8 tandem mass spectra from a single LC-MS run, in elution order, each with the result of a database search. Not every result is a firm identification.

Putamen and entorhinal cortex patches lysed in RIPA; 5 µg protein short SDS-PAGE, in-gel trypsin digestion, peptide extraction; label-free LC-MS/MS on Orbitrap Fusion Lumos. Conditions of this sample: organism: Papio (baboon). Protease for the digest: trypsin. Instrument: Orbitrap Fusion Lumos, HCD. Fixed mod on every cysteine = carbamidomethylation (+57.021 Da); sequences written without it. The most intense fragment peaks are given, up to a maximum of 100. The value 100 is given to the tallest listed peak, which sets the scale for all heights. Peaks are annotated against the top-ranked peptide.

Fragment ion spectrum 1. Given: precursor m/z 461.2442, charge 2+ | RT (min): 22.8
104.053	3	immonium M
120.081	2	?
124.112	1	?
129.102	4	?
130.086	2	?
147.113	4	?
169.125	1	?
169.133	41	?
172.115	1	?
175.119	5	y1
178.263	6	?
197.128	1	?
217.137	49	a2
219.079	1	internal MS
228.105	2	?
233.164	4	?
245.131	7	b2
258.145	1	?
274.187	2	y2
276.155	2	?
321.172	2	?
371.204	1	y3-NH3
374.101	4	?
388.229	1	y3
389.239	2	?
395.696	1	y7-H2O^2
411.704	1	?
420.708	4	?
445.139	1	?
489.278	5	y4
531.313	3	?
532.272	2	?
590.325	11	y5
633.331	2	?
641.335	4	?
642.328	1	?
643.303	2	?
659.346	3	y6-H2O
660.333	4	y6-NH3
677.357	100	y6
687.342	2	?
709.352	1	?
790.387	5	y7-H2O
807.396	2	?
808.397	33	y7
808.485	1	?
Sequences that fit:
1. IMSTTNVR (near certain, 99%)
Mods: none
Precursor mass error: -1.2 ppm
Stretches of unproven order: none

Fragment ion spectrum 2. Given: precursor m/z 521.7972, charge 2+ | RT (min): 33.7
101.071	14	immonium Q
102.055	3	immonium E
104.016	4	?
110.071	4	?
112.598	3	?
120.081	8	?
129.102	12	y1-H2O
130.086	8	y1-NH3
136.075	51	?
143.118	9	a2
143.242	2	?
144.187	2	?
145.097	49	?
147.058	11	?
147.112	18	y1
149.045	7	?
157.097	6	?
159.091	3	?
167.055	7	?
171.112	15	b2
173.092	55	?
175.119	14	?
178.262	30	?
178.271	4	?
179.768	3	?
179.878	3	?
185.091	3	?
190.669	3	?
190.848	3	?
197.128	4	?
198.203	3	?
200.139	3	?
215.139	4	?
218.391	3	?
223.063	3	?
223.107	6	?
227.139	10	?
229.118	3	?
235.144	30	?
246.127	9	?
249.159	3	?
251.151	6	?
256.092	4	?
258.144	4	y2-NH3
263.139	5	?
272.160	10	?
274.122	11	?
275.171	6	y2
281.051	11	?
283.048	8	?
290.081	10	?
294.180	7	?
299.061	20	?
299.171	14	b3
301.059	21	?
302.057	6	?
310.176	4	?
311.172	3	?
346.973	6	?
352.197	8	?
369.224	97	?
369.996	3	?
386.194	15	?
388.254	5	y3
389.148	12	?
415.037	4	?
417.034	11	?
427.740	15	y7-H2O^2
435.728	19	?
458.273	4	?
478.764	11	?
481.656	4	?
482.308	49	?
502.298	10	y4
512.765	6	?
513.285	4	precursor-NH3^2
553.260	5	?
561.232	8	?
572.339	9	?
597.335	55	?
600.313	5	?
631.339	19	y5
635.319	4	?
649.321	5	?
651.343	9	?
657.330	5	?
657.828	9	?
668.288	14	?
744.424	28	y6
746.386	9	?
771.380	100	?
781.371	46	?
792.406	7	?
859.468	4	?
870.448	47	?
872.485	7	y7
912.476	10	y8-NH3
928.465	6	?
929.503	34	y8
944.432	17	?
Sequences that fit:
1. LGQLENLQK (near certain, 99%)
Mods: none
Precursor mass error: -1.9 ppm
Stretches of unproven order: none

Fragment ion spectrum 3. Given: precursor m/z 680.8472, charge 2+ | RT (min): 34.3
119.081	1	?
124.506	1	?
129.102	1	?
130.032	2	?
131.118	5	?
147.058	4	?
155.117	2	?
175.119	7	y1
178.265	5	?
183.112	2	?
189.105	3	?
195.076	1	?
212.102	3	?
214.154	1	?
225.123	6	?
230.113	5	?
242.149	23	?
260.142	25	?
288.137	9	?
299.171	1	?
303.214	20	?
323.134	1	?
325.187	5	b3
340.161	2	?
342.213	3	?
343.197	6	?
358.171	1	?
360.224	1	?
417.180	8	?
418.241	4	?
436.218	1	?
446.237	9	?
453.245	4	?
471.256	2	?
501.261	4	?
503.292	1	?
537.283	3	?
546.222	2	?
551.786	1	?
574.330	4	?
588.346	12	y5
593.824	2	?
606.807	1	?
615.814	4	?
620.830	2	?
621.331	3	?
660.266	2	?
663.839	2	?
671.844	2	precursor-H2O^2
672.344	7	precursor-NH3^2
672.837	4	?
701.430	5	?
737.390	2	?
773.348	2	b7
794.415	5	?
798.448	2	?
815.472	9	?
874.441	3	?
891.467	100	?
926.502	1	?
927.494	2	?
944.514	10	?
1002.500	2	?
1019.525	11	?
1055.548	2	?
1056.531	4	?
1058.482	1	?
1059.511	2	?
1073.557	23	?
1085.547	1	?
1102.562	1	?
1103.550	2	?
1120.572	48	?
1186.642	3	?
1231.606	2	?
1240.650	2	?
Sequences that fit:
1. QVPATEM[Oxidation]GKVER (toss-up, 45%)
2. something unlisted (toss-up, 55%)
Probably mixed in: IQTQPGYANTLR, charge 2, m/z 681.36; its peaks: b2 at 242.149, b3 at 343.197, b4 at 471.256, y4 at 503.292, y5 at 574.330, y6 at 737.390, y7 at 794.415, y8 at 891.467, y9 at 1019.525, y10 at 1120.572

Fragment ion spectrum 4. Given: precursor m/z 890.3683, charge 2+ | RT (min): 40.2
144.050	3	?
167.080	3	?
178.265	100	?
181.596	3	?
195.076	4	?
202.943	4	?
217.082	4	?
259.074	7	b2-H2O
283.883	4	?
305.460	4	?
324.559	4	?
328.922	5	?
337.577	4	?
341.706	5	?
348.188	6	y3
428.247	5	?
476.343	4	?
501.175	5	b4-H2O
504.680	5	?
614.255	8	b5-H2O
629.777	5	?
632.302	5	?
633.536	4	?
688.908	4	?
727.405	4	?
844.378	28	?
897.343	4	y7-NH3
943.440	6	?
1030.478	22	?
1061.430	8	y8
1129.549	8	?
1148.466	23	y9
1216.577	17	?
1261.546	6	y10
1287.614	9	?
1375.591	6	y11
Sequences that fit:
1. EM[Oxidation]QNLSFQDCYSNK (very likely, 90%)
Mods: oxidation on M2
Precursor mass error: -1.1 ppm
Stretches of unproven order: E1-Q3, F7-Y11, S12-K14
Probably mixed in: TDYNASVSVPDSSGPER, charge 2, m/z 890.90; its peaks: b2 at 217.082, y6 at 632.302, y8 at 844.378, y9 at 943.440, y10 at 1030.478, y11 at 1129.549, y12 at 1216.577, y13 at 1287.614

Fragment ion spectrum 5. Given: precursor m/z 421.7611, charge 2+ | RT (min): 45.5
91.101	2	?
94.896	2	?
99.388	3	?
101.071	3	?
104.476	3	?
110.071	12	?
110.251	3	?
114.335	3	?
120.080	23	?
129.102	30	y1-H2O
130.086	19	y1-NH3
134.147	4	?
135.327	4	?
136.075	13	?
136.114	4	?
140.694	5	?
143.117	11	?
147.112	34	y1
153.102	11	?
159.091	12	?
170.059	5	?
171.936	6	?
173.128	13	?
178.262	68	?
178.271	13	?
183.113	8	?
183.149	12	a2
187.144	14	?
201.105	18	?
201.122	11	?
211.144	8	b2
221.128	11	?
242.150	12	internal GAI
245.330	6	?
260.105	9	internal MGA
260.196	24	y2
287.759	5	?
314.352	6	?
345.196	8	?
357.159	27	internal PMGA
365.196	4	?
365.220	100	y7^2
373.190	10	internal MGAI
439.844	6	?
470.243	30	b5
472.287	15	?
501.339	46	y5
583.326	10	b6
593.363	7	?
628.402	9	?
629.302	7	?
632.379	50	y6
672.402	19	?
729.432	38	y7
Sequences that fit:
1. LPMGAIIK (near certain, 99%)
Mods: none
Precursor mass error: -2.3 ppm
Stretches of unproven order: G4-A5

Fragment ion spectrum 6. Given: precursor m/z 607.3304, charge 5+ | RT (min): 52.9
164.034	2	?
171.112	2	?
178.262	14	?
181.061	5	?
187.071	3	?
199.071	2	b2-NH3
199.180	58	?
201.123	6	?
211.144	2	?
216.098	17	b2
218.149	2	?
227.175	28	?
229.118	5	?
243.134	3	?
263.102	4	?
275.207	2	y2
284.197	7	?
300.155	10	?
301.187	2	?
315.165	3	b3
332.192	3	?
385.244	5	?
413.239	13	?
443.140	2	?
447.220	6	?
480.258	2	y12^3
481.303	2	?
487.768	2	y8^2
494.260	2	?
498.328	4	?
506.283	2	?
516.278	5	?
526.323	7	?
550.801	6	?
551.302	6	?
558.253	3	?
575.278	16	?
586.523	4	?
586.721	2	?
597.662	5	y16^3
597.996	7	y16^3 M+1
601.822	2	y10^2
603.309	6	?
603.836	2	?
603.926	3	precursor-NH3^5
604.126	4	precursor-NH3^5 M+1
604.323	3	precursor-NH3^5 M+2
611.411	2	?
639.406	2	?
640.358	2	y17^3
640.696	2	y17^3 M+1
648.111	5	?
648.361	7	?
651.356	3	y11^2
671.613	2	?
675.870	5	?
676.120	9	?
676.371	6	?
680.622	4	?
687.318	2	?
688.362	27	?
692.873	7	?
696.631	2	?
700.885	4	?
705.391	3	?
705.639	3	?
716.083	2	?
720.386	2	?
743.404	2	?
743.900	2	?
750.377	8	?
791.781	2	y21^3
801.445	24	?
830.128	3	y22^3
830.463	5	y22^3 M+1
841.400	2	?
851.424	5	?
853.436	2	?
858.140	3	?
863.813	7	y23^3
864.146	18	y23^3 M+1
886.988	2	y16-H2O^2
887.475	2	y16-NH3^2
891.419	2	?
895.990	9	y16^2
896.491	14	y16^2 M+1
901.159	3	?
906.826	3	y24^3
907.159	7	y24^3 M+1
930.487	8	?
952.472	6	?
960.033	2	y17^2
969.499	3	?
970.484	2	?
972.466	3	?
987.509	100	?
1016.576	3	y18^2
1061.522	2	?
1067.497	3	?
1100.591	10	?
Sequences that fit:
1. SQVETDDLILKPGVVHVIDIDRGEEKK (very likely, 90%)
Mods: none
Precursor mass error: -1.1 ppm
Stretches of unproven order: S1-Q2, D7-I9, P12-V15, I18-D19, I20-E25

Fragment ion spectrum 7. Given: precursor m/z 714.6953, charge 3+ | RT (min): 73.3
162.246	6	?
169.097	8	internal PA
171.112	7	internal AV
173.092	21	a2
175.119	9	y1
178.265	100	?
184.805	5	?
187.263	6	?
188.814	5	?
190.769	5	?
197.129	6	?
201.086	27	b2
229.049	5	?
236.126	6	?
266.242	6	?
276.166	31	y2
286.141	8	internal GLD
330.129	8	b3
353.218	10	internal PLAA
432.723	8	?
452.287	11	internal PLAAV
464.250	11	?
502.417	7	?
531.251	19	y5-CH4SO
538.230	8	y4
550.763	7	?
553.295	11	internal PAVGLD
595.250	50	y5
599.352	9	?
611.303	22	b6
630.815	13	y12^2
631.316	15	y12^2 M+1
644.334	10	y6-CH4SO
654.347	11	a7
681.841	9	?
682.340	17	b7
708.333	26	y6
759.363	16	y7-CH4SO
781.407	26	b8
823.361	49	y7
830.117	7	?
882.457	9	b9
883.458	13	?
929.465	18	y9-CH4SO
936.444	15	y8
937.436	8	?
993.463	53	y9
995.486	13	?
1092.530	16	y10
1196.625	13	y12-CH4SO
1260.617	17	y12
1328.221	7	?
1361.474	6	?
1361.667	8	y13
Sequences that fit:
1. AEEPLAAVTPAVGLDLGM[Oxidation]DTR (near certain, 99%)
Mods: oxidation on M18
Precursor mass error: -1.6 ppm
Stretches of unproven order: A1-E2, P4-A6, P10-A11, M18-D19

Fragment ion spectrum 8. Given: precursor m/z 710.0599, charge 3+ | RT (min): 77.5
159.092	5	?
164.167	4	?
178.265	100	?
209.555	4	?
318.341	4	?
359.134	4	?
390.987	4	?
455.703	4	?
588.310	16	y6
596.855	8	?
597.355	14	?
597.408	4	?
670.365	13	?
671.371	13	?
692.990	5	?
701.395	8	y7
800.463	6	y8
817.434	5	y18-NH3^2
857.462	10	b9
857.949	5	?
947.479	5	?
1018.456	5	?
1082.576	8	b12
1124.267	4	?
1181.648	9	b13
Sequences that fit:
1. [Gln->pyro-Glu]-QRLPGPPGAPGAVFVLGGEGLR (very likely, 90%)
Mods: cyclisation to pyroglutamate on the N-terminus
Precursor mass error: -0.5 ppm
Stretches of unproven order: Q1-A9, P10-A12, G17-R22